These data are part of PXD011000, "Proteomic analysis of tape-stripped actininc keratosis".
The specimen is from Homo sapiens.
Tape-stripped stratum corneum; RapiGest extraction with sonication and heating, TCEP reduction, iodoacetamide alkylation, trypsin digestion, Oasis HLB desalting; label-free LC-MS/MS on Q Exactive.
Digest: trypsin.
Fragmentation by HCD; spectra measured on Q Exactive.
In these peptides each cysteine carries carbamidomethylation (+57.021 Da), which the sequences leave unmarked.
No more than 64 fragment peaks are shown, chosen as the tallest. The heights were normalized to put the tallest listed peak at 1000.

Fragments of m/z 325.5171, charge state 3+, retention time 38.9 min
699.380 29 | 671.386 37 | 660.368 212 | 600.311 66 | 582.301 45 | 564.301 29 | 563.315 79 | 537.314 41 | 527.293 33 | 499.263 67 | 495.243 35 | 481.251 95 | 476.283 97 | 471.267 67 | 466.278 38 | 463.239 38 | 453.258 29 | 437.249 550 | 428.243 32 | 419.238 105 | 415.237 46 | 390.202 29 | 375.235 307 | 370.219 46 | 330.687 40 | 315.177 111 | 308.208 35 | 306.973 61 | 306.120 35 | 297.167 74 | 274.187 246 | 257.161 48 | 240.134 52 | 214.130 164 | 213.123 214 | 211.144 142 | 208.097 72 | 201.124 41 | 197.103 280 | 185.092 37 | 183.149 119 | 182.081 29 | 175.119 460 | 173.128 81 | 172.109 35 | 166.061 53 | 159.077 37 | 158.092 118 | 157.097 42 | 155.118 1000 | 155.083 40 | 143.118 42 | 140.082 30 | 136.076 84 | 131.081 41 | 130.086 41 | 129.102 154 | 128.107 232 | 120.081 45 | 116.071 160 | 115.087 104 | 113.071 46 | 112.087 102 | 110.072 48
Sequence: TGRPSTTVR
Estimated confidence: confident
Mods: none
Precursor error: -1.0 ppm
Cleavages seen: 8 of 8
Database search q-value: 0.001
Protein's organism: Homo sapiens
Specificity: one end was not made by the enzyme
Residues the ladder does not order: none
Explained peaks:
699.380 29 "?" | 671.386 37 "?" | 660.368 212 "y6" | 600.311 66 "b6" | 582.301 45 "b6-H2O" | 564.301 29 "?" | 563.315 79 "y5" | 537.314 41 "?" | 527.293 33 "?" | 499.263 67 "b5" | 495.243 35 "?" | 481.251 95 "b5-H2O" | 476.283 97 "y4" | 471.267 67 "a5" | 466.278 38 "?" | 463.239 38 "?" | 453.258 29 "?" | 437.249 550 "y8^2" | 428.243 32 "y8-H2O^2" | 419.238 105 "?" | 415.237 46 "?" | 390.202 29 "?" | 375.235 307 "y3" | 370.219 46 "?" | 330.687 40 "y6^2" | 315.177 111 "b3" | 308.208 35 "?" | 306.973 61 "?" | 306.120 35 "?" | 297.167 74 "b3-H2O" | 274.187 246 "y2" | 257.161 48 "y2-NH3" | 240.134 52 "?" | 214.130 164 "?" | 213.123 214 "?" | 211.144 142 "?" | 208.097 72 "?" | 201.124 41 "?" | 197.103 280 "?" | 185.092 37 "?" | 183.149 119 "?" | 182.081 29 "?" | 175.119 460 "y1" | 173.128 81 "?" | 172.109 35 "?" | 166.061 53 "?" | 159.077 37 "b2" | 158.092 118 "b3^2" | 157.097 42 "?" | 155.118 1000 "?" | 155.083 40 "?" | 143.118 42 "?" | 140.082 30 "?" | 136.076 84 "?" | 131.081 41 "a2" | 130.086 41 "?" | 129.102 154 "?" | 128.107 232 "?" | 120.081 45 "?" | 116.071 160 "?" | 115.087 104 "?" | 113.071 46 "?" | 112.087 102 "immonium R-NH3" | 110.072 48 "?"